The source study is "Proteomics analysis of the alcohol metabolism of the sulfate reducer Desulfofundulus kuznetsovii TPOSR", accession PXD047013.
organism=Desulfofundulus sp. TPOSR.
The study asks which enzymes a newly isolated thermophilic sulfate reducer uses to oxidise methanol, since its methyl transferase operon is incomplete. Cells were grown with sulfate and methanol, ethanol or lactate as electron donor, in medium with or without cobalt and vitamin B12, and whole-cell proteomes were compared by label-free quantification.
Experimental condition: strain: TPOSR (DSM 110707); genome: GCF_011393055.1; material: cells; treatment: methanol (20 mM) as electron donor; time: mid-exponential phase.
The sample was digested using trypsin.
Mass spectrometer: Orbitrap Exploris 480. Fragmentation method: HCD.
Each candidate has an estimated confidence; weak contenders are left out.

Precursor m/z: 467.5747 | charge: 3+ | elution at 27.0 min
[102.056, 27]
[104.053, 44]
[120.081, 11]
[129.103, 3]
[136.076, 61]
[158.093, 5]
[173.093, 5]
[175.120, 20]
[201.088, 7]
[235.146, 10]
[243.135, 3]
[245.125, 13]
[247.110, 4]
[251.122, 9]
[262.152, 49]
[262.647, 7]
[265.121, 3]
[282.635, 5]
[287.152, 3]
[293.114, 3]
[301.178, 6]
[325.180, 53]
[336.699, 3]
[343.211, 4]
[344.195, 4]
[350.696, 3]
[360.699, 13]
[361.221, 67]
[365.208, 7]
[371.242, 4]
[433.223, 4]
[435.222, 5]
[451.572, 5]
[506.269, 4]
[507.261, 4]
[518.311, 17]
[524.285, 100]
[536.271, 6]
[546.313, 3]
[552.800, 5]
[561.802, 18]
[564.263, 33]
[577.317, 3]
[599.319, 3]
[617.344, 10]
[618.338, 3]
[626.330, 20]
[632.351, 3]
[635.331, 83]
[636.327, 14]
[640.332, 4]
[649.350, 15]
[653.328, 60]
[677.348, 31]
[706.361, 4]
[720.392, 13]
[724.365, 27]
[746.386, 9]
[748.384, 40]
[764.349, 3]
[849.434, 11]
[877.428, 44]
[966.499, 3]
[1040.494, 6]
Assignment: MFREIAEYVSR
ID confidence: near certain
Mass error: +7.4 ppm
Matched intensity: 82%
Bonds covered: 10 of 10
From protein: Homocitrate synthase NifV (SAMN02745219_02409, A0A1M6IT90)
Position in protein: 267-277
Precursor neutral mass: 1399.702 Da
What each peak is:
[102.056, 27] immonium E
[104.053, 44] immonium M
[120.081, 11] immonium F
[129.103, 3] none
[136.076, 61] immonium Y
[158.093, 5] y1-NH3
[173.093, 5] int. AE-CO
[175.120, 20] y1
[201.088, 7] int. AE
[235.146, 10] none
[243.135, 3] int. EI
[245.125, 13] y2-NH3
[247.110, 4] none
[251.122, 9] a2
[262.152, 49] y2
[262.647, 7] y4++
[265.121, 3] int. EY-CO
[282.635, 5] b4++
[287.152, 3] none
[293.114, 3] int. EY
[301.178, 6] none
[325.180, 53] none
[336.699, 3] none
[343.211, 4] y3-H2O
[344.195, 4] y3-NH3
[350.696, 3] none
[360.699, 13] none
[361.221, 67] y3
[365.208, 7] none
[371.242, 4] none
[433.223, 4] int. FRE
[435.222, 5] b3
[451.572, 5] none
[506.269, 4] none
[507.261, 4] y4-NH3
[518.311, 17] none
[524.285, 100] y4
[536.271, 6] a4
[546.313, 3] none
[552.800, 5] y9-H2O++
[561.802, 18] y9++
[564.263, 33] b4
[577.317, 3] none
[599.319, 3] none
[617.344, 10] none
[618.338, 3] none
[626.330, 20] y10-H2O++
[632.351, 3] none
[635.331, 83] y10++
[636.327, 14] none
[640.332, 4] none
[649.350, 15] a5
[653.328, 60] y5
[677.348, 31] b5
[706.361, 4] y6-H2O
[720.392, 13] a6
[724.365, 27] y6
[746.386, 9] none
[748.384, 40] b6
[764.349, 3] none
[849.434, 11] a7
[877.428, 44] b7
[966.499, 3] y8
[1040.494, 6] b8